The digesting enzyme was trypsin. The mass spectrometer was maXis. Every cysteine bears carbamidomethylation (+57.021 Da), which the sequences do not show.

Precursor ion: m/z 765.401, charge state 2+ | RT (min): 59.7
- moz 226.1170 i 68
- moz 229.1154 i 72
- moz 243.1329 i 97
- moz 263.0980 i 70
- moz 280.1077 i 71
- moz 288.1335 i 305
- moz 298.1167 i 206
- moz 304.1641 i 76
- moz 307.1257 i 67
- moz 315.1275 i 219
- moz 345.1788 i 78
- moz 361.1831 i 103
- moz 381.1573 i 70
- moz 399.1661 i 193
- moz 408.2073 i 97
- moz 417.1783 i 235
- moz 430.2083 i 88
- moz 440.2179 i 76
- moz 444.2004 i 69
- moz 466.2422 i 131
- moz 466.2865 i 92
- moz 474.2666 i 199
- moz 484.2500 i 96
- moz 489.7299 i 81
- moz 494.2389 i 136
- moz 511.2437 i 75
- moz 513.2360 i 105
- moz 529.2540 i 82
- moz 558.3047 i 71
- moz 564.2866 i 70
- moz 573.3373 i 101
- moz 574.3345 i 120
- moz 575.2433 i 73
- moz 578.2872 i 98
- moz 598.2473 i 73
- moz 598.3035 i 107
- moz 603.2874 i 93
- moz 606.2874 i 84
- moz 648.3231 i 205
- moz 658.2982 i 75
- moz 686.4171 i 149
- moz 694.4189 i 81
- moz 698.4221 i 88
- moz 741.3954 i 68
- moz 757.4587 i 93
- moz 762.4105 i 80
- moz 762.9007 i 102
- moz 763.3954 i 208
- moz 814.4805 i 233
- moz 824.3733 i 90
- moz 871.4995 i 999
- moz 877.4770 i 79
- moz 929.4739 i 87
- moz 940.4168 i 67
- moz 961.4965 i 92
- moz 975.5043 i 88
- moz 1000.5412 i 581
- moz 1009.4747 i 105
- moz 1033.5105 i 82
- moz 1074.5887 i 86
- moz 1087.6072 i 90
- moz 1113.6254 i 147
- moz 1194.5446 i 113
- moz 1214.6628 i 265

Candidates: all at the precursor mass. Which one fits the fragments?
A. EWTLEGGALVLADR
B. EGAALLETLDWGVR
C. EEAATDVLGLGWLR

A = EWTLEGGALVLADR.

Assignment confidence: 99%
Marked peaks:
* 243.1329 = int. LE
* 288.1335 = a(2)
* 298.1167 = b(2)-H2O
* 315.1275 = int. EGGA
* 361.1831 = y(3)
* 399.1661 = b(3)-H2O
* 417.1783 = b(3)
* 474.2666 = y(4)
* 573.3373 = y(5)
* 686.4171 = y(6)
* 757.4587 = y(7)
* 814.4805 = y(8)
* 871.4995 = y(9)
* 1000.5412 = y(10)
* 1113.6254 = y(11)
* 1214.6628 = y(12)